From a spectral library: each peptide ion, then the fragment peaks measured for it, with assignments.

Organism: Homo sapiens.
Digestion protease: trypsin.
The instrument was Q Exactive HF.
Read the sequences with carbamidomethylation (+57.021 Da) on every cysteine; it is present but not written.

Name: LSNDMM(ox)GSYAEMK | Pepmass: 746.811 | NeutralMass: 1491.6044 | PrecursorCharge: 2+
mass/charge	height [%]	ion
104.054	3	immonium M
110.071	5
120.081	10
129.102	21	y1-18
130.086	10	y1-17
133.043	5
136.076	16	immonium Y
147.113	24	y1
149.171	2
155.119	3
168.439	2
171.113	2
173.129	10	a2
175.119	6
178.937	2
183.112	3	b2-18
185.165	6
197.129	4
201.124	9	b2
202.082	6	int(SN)
203.103	3
230.078	5	int(ND)
231.097	5
276.171	3
278.153	14	y2
293.117	3
294.181	22
297.158	3	b3-18
299.102	3
299.171	5
317.108	8	int(SND)
344.298	3
346.103	5
361.113	3	int(NDM)
364.111	17
364.153	2
370.207	3
382.124	6
407.194	4	y3
422.241	3
430.193	8	b4
435.149	17
453.160	6
478.230	6	y4
572.016	2
612.301	3
641.296	7	y5
710.313	9	y6-18
728.323	100	y6
748.413	5
785.345	23	y7
796.388	3
815.398	3
868.382	7	y8-64
932.368	14	y8
999.427	4	y9-64
1011.467	5
1063.423	7	y9
1118.460	3
1178.444	7	y10
1315.507	4
1505.884	3
Match confidence: strong

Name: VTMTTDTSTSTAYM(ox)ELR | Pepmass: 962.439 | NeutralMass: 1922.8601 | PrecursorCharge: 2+
mass/charge	height [%]	ion
138.055	30
143.117	26
170.059	31
175.119	78	y1
201.124	98	b2
217.483	43
217.503	42
233.096	32
272.171	80
288.204	49	y2
299.169	39
314.151	39	b3-18
357.179	28
566.516	28
571.875	29
659.253	28
798.386	51	y6
855.378	34
922.480	37
1063.822	31
1087.499	83	y9
1089.552	59
1103.537	37
1174.525	47	y10
1175.545	44
1211.548	89
1268.556	45
1275.583	41	y11
1324.557	48
1325.575	100
1390.625	61	y12
1427.637	41
1491.673	55	y13
1596.655	36
Match confidence: very strong